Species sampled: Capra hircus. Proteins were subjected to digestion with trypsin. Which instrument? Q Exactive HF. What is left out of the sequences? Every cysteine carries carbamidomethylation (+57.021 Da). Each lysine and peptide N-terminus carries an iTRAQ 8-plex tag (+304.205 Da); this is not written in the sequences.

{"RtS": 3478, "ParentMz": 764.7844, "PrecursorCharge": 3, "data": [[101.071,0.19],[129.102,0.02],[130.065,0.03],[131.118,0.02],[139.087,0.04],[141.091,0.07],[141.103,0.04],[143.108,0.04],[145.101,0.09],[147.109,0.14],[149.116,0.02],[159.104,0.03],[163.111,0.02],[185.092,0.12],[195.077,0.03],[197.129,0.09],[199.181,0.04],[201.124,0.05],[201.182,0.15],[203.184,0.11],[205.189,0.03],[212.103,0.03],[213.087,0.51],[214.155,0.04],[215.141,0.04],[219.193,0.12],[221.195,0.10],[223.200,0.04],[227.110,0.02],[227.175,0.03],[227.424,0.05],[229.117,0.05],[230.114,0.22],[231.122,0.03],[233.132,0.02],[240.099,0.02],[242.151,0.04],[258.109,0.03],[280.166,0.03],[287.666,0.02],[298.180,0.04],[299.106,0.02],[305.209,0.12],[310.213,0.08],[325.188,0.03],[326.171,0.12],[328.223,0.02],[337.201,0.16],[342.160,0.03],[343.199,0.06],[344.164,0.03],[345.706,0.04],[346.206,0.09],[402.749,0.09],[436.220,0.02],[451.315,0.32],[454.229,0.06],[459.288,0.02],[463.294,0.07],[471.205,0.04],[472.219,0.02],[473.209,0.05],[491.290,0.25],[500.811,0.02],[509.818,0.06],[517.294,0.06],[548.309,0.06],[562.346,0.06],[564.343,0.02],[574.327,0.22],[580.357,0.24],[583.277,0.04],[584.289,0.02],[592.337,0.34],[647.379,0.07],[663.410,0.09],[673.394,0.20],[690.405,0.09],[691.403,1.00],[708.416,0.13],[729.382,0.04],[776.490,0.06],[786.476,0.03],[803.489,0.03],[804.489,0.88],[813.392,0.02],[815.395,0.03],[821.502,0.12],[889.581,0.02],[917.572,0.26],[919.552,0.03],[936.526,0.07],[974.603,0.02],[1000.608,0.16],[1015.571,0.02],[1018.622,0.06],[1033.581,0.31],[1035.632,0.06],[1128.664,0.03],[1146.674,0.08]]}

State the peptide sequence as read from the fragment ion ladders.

Precursor m/z 764.7844 at 3+ works out to 2291.331 Da neutral mass.

y series (read from the C-terminus; start 19.018, water plus a proton):
y1 451.315: +432.297 = K(+304.21)
y2 580.357: +129.042 = E
y3 708.416: +128.059 = Q
y4 821.502: +113.086 = L/I
y5 936.526: +115.024 = D
y6 1033.581: +97.055 = P
What remains between the final y ion and the whole peptide (MH+)? 1258.76 = a gap of unknown composition

b ions in order from the N-terminus, measured from a proton (1.007):
b1 491.290: +490.283 = W with the terminal +304.21
b2 592.337: +101.047 = T
b3 691.403: +99.066 = V
b4 804.489: +113.086 = L/I
b5 917.572: +113.083 = L/I
b6 1018.622: +101.050 = T
b7 1146.674: +128.052 = Q

b 1146.674 plus y 1033.581 differs from the neutral mass plus two protons by 113.09 = L/I

Sequence matched: WTVLITQLPDIQEK (theoretical mass 2291.335 Da). The masses do not tell L from I, so that choice is not read from the ladders.

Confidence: 99%
Fragment assignments: 451.315 y1, 580.357 y2, 708.416 y3, 821.502 y4, 936.526 y5, 1033.581 y6, 517.294 y6^2, 491.290 b1, 592.337 b2, 691.403 b3, 804.489 b4, 917.572 b5, 1018.622 b6, 1146.674 b7, 562.346 y2-18, 690.405 y3-18, 345.706 y3-18^2, 803.489 y4-18, 1015.571 y6-18, 574.327 b2-18, 673.394 b3-18, 786.476 b4-18, 1000.608 b6-18, 1128.664 b7-18, 463.294 a1, 564.343 a2, 663.410 a3, 776.490 a4, 889.581 a5, 185.092 internal PD-28, 199.181 internal LI-28, 201.124 internal TV, 212.103 internal TQ-18, 213.087 internal PD, 214.155 internal QL-28, 227.175 internal LI, 229.117 internal DI, 230.114 internal TQ, 240.099 internal QE-18, 242.151 internal QL, 258.109 internal QE, 310.213 internal LIT-18, 325.188 internal ITQ-18, 326.171 internal LPD, 328.223 internal LIT, 343.199 internal ITQ, 454.229 internal QLPD, 101.071 imm Q, 305.209 tag ion